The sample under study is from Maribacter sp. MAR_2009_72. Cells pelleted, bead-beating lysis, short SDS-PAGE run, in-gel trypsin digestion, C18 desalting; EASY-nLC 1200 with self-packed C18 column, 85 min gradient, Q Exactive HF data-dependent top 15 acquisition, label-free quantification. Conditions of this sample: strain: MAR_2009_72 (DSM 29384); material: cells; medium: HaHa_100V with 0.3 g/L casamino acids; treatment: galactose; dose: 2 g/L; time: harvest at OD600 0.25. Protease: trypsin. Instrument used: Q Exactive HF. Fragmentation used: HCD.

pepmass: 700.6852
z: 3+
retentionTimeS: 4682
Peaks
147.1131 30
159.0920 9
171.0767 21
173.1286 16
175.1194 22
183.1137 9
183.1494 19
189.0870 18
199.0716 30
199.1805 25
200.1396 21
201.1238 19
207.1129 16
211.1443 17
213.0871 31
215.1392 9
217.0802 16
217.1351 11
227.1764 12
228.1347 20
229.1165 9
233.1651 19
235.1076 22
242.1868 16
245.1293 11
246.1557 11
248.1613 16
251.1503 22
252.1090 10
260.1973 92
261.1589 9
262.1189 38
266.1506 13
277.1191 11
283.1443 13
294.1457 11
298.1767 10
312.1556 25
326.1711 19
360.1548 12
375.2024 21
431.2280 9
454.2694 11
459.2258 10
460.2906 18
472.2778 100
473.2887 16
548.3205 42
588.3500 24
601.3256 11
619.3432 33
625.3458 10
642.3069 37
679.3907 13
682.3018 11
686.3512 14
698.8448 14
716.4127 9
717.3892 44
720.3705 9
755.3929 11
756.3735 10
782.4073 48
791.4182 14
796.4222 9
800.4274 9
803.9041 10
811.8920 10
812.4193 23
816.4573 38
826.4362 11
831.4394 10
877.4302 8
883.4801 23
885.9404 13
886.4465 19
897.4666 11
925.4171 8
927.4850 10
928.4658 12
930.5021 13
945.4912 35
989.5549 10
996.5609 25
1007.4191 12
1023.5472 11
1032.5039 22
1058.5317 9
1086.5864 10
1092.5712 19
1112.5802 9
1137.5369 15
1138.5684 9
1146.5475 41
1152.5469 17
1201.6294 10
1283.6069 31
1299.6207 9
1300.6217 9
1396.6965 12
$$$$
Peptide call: ESLFNILHNSYYFPDLK [99%]
Theoretical neutral mass: 2099.0364 Da; Precursor error: -1.2 ppm; Explained intensity: 41%; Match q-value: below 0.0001; Order not shown by the fragments: E1-S2, S10-Y11, P14-D15
Explained peaks: y1 at 147.1131; y2 at 260.1973; y4 at 472.2778; y5 at 619.3432; y6 at 782.4073; y8 at 1032.5039; y9 at 1146.5475; y10 at 1283.6069; y10²⁺ at 642.3069; y11 at 1396.6965; y11²⁺ at 698.8448; y12²⁺ at 755.3929; y13²⁺ at 812.4193; y14²⁺ at 885.9404; b2 at 217.0802; y2-H2O at 242.1868; y4-H2O at 454.2694; y13-NH3²⁺ at 803.9041; y14-NH3²⁺ at 877.4302; b2-H2O at 199.0716; b3-H2O at 312.1556; b4-H2O at 459.2258; b6-H2O at 686.3512; b7-NH3 at 800.4274; b10-NH3 at 1138.5684; b11-H2O at 1300.6217; a2 at 189.0870; internal PDL at 326.1711; internal FPD at 360.1548; internal LFN at 375.2024; y14²⁺+i at 886.4465